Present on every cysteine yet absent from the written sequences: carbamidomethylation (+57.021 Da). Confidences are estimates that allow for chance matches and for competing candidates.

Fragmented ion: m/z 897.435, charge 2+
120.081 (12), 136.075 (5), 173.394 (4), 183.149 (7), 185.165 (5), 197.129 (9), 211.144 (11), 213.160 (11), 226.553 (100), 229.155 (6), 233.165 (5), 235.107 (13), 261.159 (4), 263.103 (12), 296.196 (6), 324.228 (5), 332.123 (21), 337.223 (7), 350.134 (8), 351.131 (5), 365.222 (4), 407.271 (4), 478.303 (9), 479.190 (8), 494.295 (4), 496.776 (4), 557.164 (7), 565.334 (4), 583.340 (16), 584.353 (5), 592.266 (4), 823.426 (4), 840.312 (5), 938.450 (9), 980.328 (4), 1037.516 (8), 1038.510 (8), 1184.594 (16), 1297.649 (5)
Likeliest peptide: DFSFIFVDDVDSFLK (99%)
Modified residues: none
Molecular formula: C86H120N16O26
Matched intensity: 34%
Bonds covered: 9 of 14
Neutral mass: 1792.855 Da
Identified fragments: immonium F at 120.08, a2 at 235.11, b2 at 263.10, b3-18 at 332.12, b3 at 350.13, y3 at 407.27, b4-18 at 479.19, y4 at 494.30, b5-18 at 592.27, y7 at 823.43, y8 at 938.45, y9 at 1037.52, y10 at 1184.59, y11 at 1297.65

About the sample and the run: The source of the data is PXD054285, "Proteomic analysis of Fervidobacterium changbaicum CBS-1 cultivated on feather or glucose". Origin (species): Fervidobacterium changbaicum. Experimental condition: strain: CBS-1; genome: CP026721. Protein cleavage by trypsin. Measured on Orbitrap Exploris 480.